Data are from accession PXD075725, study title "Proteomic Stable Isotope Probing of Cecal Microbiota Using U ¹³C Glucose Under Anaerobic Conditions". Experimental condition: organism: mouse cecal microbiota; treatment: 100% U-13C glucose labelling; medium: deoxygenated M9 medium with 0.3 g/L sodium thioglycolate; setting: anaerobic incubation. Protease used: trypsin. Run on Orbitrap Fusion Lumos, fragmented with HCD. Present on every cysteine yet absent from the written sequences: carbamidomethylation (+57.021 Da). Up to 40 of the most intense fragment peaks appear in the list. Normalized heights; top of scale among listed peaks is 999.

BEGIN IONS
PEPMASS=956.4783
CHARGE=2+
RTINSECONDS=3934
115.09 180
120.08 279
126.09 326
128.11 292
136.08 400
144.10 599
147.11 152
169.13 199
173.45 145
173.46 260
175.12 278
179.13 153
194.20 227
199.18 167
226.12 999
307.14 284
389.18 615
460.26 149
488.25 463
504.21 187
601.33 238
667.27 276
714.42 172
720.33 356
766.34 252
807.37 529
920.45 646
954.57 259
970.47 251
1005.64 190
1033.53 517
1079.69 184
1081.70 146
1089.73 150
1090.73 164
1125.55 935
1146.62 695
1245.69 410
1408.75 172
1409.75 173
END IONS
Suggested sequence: YNPEYVIILSGDQICK
Assignment confidence: near certain, 99%
Precursor error: -1.4 ppm
Explained intensity: 39%
Backbone bonds with an ion: 9 of 15
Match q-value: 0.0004
Measured neutral mass: 1910.942 Da
Peak annotations: 136.08 imm(Y); 147.11 y1; 307.14 y2; 504.21 b4; 667.27 b5; 720.33 y6; 766.34 b6; 807.37 y7; 920.45 y8; 1033.53 y9; 1146.62 y10; 1245.69 y11; 1408.75 y12; 1409.75 y12 isotope